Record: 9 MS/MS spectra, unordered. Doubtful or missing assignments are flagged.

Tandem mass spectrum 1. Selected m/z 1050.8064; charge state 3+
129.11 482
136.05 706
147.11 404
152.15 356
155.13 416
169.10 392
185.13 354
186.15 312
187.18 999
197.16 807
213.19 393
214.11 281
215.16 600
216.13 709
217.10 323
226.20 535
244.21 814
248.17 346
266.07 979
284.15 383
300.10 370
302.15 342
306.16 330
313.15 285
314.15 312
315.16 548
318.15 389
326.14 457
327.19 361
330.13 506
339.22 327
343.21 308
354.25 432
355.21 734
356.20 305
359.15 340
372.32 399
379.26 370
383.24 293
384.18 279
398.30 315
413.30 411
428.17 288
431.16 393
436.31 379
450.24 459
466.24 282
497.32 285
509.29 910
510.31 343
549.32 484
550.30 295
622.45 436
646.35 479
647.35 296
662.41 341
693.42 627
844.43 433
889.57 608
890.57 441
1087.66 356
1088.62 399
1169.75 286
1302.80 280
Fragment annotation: -
Possible sequences: no reliable match
Observed mass: 3149.397 Da

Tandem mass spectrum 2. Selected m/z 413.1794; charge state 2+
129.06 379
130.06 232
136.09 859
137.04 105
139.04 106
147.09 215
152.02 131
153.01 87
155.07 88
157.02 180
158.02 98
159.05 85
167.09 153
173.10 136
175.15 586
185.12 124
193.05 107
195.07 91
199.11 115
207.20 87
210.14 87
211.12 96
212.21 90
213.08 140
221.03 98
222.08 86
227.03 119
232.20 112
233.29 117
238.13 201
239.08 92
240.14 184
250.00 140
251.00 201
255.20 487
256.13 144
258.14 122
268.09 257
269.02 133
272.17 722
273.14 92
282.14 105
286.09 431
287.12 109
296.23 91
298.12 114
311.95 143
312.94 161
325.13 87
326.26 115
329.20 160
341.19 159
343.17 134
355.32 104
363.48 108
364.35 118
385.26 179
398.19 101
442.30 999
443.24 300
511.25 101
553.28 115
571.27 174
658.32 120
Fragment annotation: 175.15 -> y1+ | 272.17 -> y2+ | 385.26 -> y3+ | 442.30 -> y4+ | 571.27 -> y5+ | 658.32 -> y6+ | 157.02 -> b2-H3PO4+ | 286.09 -> b3-H3PO4+ | 343.17 -> b4-H3PO4+ | 227.03 -> a2+ | 255.20 -> y2-NH3+ or b2+ | 553.28 -> b6-H3PO4+ or y5-H2O+ | 364.35 -> precursor-H3PO4++ | 443.24 -> y4+ M+1
Possible sequences:
- S[Phospho]SEGIPR (high)
- SS[Phospho]EGIPR (very low)
Calculated monoisotopic mass: 824.3429 Da; Protein: Breast carcinoma-amplified sequence 1 homolog (Bcas1, Q80YN3); Position in protein: 497-503; Observed mass: 824.344 Da

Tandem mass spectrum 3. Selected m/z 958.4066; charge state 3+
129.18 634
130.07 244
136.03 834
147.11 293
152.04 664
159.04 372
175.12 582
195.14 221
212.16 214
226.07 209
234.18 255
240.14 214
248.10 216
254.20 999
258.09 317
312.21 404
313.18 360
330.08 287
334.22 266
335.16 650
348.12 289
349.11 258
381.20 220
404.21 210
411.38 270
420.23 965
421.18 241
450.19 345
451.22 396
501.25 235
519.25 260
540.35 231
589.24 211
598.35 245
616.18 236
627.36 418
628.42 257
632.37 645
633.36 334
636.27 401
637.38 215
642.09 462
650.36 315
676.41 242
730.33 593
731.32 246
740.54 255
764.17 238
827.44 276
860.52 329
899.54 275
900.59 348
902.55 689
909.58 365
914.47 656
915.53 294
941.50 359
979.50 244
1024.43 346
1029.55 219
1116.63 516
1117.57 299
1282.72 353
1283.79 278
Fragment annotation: -
Possible sequences: not identified
Observed mass: 2872.198 Da

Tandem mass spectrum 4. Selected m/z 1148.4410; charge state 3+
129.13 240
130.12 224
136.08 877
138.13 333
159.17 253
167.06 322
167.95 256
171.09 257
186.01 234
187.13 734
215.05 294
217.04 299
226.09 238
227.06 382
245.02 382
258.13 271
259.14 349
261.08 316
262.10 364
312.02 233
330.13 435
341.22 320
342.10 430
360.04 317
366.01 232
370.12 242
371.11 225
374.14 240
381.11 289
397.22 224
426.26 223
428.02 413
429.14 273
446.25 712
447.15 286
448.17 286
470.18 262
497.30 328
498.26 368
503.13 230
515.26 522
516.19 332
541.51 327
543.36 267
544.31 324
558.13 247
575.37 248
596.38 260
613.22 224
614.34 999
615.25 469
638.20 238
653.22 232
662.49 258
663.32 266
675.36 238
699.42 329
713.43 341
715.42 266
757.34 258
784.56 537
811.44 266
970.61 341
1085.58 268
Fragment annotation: -
Possible sequences: none found
Observed mass: 3442.301 Da

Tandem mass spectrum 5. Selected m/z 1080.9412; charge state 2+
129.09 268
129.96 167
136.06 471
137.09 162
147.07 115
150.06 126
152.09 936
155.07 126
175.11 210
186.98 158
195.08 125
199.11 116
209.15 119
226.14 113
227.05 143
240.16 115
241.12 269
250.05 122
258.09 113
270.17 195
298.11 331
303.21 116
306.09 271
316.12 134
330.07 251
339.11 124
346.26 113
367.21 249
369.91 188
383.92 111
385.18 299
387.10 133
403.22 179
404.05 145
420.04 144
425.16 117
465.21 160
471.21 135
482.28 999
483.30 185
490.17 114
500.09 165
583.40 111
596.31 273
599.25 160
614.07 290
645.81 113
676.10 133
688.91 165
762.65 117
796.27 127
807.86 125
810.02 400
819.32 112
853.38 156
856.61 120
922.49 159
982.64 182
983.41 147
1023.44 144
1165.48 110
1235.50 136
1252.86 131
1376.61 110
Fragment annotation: 175.11 -> y1+ | 385.18 -> y3+ | 482.28 -> y4+ | 596.31 -> y5+ | 853.38 -> y7+ | 186.98 -> b2+ | 316.12 -> b3+ | 599.25 -> b6+ | 270.17 -> y2-H2O+ | 367.21 -> y3-H2O+ | 922.49 -> y8-H3PO4+ | 1165.48 -> y10-H3PO4+ | 583.40 -> y10-H3PO4++ | 810.02 -> y15-H3PO4++ | 298.11 -> b3-H2O+ | 483.30 -> y4+ M+1
Possible sequences:
- EGEEPGPDSENS[Phospho]QENPPLR (high)
Calculated monoisotopic mass: 2159.8645 Da; Protein: MAP kinase-activating death domain protein (Madd, Q80U28); Position in protein: 680-698; Observed mass: 2159.868 Da

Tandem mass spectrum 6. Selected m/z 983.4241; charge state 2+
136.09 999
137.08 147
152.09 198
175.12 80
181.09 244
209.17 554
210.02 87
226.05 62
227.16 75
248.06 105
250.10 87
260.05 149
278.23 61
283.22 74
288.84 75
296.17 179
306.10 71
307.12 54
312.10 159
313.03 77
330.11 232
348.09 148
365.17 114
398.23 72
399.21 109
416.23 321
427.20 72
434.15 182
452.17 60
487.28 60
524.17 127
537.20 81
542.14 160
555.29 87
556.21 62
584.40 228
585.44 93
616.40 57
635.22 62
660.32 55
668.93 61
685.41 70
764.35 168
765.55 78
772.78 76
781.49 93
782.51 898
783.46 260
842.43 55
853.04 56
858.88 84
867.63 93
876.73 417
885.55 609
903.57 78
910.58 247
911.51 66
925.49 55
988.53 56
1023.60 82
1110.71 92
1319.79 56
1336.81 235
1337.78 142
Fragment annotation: 175.12 -> y1+ | 416.23 -> y4+ | 487.28 -> y5+ | 584.40 -> y6+ | 685.41 -> y7+ | 782.51 -> y8+ | 910.58 -> y9+ | 1023.60 -> y10+ | 1110.71 -> y11+ | 1336.81 -> y13+ | 668.93 -> y13++ | 209.17 -> b2+ | 296.17 -> b3+ | 853.04 -> b16++ | 398.23 -> y4-H2O+ | 399.21 -> y4-NH3+ | 1319.79 -> y13-NH3+ | 278.23 -> b3-H2O+ | 365.17 -> b4-H3PO4+ | 181.09 -> a2+ | 585.44 -> y6+ M+1 | 783.46 -> y8+ M+1 | 911.51 -> y9+ M+1 | 1337.78 -> y13+ M+1
Possible sequences:
- HASS[Phospho]S[Phospho]PESLKPTPAPGSR (high)
- HAS[Phospho]SS[Phospho]PESLKPTPAPGSR (very low)
Calculated monoisotopic mass: 1964.8394 Da; Protein: Serine/arginine repetitive matrix protein 2 (Srrm2, Q8BTI8); Position in protein: 431-448; Observed mass: 1964.834 Da

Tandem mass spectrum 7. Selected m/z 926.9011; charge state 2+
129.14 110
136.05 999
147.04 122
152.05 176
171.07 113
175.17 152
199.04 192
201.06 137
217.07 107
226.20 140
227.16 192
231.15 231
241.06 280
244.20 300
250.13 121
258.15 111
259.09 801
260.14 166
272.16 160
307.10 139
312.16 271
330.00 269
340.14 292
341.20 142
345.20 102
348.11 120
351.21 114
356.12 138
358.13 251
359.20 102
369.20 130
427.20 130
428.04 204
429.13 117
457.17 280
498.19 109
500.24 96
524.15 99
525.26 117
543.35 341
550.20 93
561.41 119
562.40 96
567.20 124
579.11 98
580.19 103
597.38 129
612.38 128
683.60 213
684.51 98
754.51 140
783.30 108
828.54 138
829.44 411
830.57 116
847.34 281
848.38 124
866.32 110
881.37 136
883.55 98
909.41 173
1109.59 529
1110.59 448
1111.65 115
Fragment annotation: -
Possible sequences: unidentified
Observed mass: 1851.788 Da

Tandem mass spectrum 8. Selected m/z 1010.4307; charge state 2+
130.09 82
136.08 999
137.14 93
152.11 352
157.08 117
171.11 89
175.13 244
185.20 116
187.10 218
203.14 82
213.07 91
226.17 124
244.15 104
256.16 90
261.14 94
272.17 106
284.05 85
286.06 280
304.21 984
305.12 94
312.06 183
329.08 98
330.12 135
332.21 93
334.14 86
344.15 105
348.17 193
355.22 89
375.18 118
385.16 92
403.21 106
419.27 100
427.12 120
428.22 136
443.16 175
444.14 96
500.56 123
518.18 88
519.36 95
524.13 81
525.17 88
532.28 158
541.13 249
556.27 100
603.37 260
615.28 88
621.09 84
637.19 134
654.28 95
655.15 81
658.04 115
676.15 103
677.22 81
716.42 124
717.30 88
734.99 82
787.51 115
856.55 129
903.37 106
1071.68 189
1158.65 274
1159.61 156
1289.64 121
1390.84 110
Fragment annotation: 175.13 -> y1+ | 304.21 -> y2+ | 419.27 -> y3+ | 603.37 -> y5+ | 716.42 -> y6+ | 787.51 -> y7+ | 403.21 -> b4+ | 157.08 -> y1-H2O+ | 856.55 -> y8-H3PO4+ | 1158.65 -> y11-H3PO4+ | 1289.64 -> y12-H3PO4+ | 171.11 -> b2-H2O+ | 286.06 -> b3-H2O+ | 385.16 -> b4-H2O+ | 615.28 -> b6-H2O+ | 375.18 -> a4+ | 532.28 -> b5+ or y4+ | 1159.61 -> y11-H3PO4+ M+1
Possible sequences:
- TSDVETMSSQS[Phospho]ALALDER (moderate)
- TSDVETMSS[Phospho]QSALALDER (very low)
Protein: Microtubule-associated protein 1B (Map1b, P14873); Position in protein: 1473-1490; Observed mass: 2018.847 Da

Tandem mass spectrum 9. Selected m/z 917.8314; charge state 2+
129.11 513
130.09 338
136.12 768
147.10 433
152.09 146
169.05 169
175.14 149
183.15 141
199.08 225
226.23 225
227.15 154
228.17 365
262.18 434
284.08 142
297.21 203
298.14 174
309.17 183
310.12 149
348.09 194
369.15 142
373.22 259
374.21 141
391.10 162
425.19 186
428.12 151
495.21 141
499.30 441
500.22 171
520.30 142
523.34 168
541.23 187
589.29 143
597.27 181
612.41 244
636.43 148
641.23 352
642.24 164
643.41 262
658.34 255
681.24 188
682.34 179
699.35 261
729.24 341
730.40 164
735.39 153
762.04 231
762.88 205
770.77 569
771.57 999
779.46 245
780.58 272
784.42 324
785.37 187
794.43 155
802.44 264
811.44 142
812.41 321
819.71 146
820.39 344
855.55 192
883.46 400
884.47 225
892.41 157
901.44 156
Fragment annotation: 147.10 -> y1+ | 262.18 -> y2+ | 391.10 -> y3+ | 520.30 -> y4+ | 228.17 -> b2+ | 597.27 -> b5+ | 373.22 -> y3-H2O+ | 589.29 -> y5-H3PO4+ | 297.21 -> b3-H3PO4+ | 499.30 -> b5-H3PO4+ | 612.41 -> b6-H3PO4+ | 699.35 -> b7-H3PO4+ | 812.41 -> b8-H3PO4+ | 892.41 -> b8-H2O+ | 883.46 -> b9-H3PO4+ | 129.11 -> a1+ | 500.22 -> b5-H3PO4+ M+1 | 884.47 -> b9-H3PO4+ M+1
Possible sequences:
- RAS[Phospho]SDLSIAS[Phospho]S[Phospho]EEDK (low)
- RASS[Phospho]DLSIAS[Phospho]S[Phospho]EEDK (very low)
Protein: STE20-like serine/threonine-protein kinase (Slk, O54988); Position in protein: 338-352; Observed mass: 1833.648 Da

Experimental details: Material from Mus musculus was analysed. The spectra were recorded on Orbitrap Fusion Lumos. Fragment m/z values are accurate only to about 0.5.